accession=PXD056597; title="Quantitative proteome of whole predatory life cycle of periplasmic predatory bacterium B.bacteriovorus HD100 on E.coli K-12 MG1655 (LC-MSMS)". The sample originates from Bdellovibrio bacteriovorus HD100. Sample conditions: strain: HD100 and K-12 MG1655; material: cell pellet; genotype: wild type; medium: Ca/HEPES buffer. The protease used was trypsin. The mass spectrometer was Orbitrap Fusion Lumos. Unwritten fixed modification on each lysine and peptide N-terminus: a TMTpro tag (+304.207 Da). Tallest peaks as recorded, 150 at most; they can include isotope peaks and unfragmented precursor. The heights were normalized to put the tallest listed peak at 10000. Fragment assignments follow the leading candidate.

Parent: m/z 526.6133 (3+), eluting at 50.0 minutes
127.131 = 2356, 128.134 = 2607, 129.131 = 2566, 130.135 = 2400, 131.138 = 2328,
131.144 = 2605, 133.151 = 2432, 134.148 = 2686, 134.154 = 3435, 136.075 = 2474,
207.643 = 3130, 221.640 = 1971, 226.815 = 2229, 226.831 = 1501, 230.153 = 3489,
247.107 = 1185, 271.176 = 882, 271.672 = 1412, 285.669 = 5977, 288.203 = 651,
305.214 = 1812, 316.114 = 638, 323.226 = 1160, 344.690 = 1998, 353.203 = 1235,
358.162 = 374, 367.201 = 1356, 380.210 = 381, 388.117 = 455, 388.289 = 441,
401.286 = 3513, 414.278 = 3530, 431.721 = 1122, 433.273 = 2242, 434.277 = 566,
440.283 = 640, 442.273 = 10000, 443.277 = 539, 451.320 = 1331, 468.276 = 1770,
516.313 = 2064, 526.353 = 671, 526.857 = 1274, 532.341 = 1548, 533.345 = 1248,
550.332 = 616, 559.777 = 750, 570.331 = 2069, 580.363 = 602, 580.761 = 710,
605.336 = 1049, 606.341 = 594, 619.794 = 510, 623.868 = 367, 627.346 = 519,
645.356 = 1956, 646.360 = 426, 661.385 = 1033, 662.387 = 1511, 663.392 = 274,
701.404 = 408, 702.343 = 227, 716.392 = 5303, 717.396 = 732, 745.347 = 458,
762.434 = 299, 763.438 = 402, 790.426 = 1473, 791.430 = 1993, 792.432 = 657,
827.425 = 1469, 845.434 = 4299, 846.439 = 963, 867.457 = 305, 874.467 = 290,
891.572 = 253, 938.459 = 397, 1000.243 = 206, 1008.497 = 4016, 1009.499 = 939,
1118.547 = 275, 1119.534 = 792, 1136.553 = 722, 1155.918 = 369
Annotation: y2 288.20 | y3 401.29 | y4 516.31 | y5 645.36 | y6 716.39 | y7 845.43 | y8 1008.50 | y9 1136.55 | b1 442.27 | b1++ 221.64 | b2 570.33 | b2++ 285.67 | b3++ 367.20 | b4++ 431.72 | y2-NH3 271.18 | y5-H2O 627.35 | y7-H2O 827.43 | y9-H2O 1118.55 | y9-NH3 1119.53 | y9-H2O++ 559.78 | b7-NH3++ 580.76 | a1 414.28 | internal AED 316.11 | internal EDI 358.16 | imm. Y 136.08 | tag ion 305.21 | reporter ion 127.13 | reporter ion 128.13 | reporter ion 129.13 | reporter ion 130.14 | reporter ion 131.14 | reporter ion 131.14 | reporter ion 133.15 | reporter ion 134.15 | reporter ion 134.15 | b1 isotope 443.28 | y5 isotope 646.36 | y6 isotope 717.40 | y7 isotope 846.44 | y8 isotope 1009.50
Peptide candidates:
#1 HQYEAEDILR - 0.99
Modifications: only the fixed ones | Monoisotopic mass: 1576.8170 Da | Cleavages seen: 8 of 9 | From protein: peptidylprolyl isomerase (prsA, Q6MR41) | Position in protein: 12-21 | Species: Bdellovibrio bacteriovorus | Residues the ladder does not order: L9-R10